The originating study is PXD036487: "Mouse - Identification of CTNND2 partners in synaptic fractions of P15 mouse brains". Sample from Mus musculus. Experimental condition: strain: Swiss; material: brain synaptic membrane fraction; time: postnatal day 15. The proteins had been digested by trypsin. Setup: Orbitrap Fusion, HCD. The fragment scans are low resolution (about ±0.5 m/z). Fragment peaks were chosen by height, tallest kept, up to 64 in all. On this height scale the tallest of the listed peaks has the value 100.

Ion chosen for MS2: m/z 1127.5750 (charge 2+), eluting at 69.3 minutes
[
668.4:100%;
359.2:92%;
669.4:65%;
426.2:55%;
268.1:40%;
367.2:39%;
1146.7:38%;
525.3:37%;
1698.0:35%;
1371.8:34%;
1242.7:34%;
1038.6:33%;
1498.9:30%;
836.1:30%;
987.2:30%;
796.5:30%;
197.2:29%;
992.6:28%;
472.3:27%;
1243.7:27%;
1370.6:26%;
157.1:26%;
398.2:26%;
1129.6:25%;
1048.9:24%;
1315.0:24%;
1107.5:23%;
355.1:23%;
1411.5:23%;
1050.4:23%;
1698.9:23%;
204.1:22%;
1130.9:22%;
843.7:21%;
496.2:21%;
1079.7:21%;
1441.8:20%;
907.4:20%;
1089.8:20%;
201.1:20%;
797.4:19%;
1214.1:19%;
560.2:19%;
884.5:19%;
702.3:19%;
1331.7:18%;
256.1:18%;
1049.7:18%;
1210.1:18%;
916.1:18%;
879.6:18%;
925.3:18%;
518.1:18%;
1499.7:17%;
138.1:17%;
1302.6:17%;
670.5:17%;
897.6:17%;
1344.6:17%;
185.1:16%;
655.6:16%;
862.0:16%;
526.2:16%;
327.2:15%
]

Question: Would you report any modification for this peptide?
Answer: Nope.

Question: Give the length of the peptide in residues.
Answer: Number of residues: 24.

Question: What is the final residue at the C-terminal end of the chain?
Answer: Arginine, symbol R.

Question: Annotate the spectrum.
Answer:
y3	359.2
y4	472.3
y6	668.4
y7	796.5
y11	1242.7
y13	1370.6
y14	1441.8
y15	1498.9
b3	256.1
b4	355.1
b5	426.2
b6	525.3
b11	884.5
y1-H2O	157.1
a4	327.2
a5	398.2
b6 isotope	526.2
y7 isotope	797.4
y11 isotope	1243.7
y15 isotope	1499.7

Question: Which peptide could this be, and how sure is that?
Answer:
  ASPVAVGSSGAGADPSFQPVLPSR | 0.99

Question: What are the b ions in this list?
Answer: b3, b4, b5, b6 and b11.